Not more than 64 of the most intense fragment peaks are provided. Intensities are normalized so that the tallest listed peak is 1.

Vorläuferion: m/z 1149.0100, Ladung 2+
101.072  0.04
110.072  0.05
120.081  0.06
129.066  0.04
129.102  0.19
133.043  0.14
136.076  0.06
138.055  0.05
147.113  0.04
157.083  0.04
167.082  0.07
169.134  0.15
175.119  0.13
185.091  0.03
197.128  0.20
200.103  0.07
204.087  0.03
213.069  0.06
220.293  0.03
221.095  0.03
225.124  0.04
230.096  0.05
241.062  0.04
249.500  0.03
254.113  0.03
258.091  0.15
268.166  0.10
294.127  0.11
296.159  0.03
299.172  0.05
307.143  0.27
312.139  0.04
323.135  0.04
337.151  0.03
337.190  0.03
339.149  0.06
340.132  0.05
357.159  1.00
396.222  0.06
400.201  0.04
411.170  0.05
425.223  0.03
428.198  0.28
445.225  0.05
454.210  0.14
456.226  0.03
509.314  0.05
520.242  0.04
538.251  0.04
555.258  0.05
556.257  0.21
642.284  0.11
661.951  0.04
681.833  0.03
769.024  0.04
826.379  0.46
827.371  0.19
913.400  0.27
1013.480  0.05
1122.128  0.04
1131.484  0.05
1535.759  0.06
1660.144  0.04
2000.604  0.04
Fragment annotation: y1 +K = 147.113, y2 +C[+57.0215] = 307.143, y3 +F = 454.210, y4 +T = 555.258, y5 +S = 642.284, y7 +PS = 826.379, y8 +S = 913.400, b2 +C[+57.0215]P = 258.091, b3 +V = 357.159, b4 +A = 428.198, b5 +Q = 556.257, y1-H2O = 129.102, b3-H2O = 339.149, b5-H2O = 538.251, a1 = 133.043, a2 = 230.096, a4 = 400.201, int(SP-H2O) = 167.082, int(PV-CO) = 169.134, int(SP) = 185.091, int(PV) = 197.128, int(AQ) = 200.103, int(PVA) = 268.166, int(VAQ) = 299.172, int(PVAQ) = 396.222, int(PSSTF) = 520.242, immonium Q = 101.072, immonium F = 120.081
Suggested sequence: C[+57.0215]PVAQLEQ[+0.9840]DDQVSPSSTFC[+57.0215]K (prob. 0.40); C[+57.0215]PVAQLEQDDQ[+0.9840]VSPSSTFC[+57.0215]K (prob. 0.35); C[+57.0215]PVAQLEQDDQVSPSSTFC[+57.0215]K picked at isotope +1 (prob. 0.20)
Taxon: Homo sapiens | Observed mass: 2296.005 Da

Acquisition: Sample from Homo sapiens. Experimental condition: material: peripheral blood mononuclear cells; treatment: inflammatory stimulation plus dexamethasone; extract: nuclear proteins; method: Q Exactive LC-MS/MS. For digestion, trypsin was used. Spectra were acquired by HCD fragmentation.